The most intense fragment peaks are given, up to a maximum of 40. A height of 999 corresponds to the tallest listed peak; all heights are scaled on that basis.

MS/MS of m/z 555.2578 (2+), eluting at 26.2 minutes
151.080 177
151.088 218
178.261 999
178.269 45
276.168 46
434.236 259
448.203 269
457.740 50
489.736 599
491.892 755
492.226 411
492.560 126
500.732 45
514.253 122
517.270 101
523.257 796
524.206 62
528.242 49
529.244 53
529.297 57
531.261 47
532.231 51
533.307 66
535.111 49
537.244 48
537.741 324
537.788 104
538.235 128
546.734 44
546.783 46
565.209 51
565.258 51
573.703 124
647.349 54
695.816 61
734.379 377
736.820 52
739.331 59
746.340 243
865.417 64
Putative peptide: MPM[Oxidation]SNVGTTR (moderate); M[Oxidation]PMSNVGTTR (very low)
Protein: B-cell CLL/lymphoma 9-like protein (BCL9L, Q86UU0) | Location: 877-886 | Measured neutral mass: 1108.501 Da
Matched peaks (top candidate): {"523.257": "precursor-CH4SO^2+", "489.736": "y9^2+", "734.379": "y7", "434.236": "y4", "533.307": "y5", "647.349": "y6", "457.740": "y9-CH4SO^2+", "276.168": "y2"}

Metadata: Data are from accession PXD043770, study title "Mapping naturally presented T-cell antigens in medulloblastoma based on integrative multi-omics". The analysed material came from Homo sapiens. Experimental condition: material: brain tumor tissue; clinical group: medulloblastoma; extract: HLA class I immunoprecipitation (W6/32). The workflow contained no protease digestion step. Precursors were fragmented using CID; instrument: Orbitrap Fusion Lumos.